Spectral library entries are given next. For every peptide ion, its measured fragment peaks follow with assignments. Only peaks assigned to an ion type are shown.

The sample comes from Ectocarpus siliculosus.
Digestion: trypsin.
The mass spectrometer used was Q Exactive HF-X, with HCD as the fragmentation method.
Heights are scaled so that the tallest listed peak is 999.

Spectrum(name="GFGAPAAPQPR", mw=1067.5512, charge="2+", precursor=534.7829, mz=[84.045, 101.071, 120.081, 175.119, 177.102, 205.097, 226.118, 240.135, 255.147, 262.118, 272.171, 276.134, 311.173, 368.709, 497.284, 568.320, 639.352, 736.410, 864.466], rel_int=[97, 113, 260, 320, 258, 263, 68, 104, 59, 899, 63, 83, 50, 439, 249, 153, 94, 999, 106], label=["imm Q-NH3", "imm Q", "imm F", "y1", "a2", "b2", "internal-GAP", "internal-APA", "y2-NH3", "b3", "y2", "internal-FGA", "internal-APAA", "y7^2", "y4", "y5", "y6", "y7", "y9"])
Confidence in the match: 99%

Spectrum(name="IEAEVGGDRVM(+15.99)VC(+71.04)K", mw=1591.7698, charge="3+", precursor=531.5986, mz=[129.102, 130.086, 147.113, 215.139, 243.134, 314.173, 321.160, 330.133, 526.255, 543.792, 575.790, 640.311, 643.831, 675.828, 676.331, 708.348, 731.352, 740.342, 1051.506], rel_int=[999, 466, 875, 672, 494, 110, 228, 85, 188, 121, 193, 125, 318, 411, 428, 105, 142, 184, 88], label=["y1-H2O", "y1-NH3", "y1", "a2", "b2", "b3", "y2", "internal-EAE", "y9^2", "y10-CH4SO^2", "y10^2", "y11^2", "y12-CH4SO^2", "y12^2", "y12^2 13C", "y13-CH4SO^2", "y13-H2O^2", "y13^2", "y9"])
Confidence in the match: 90%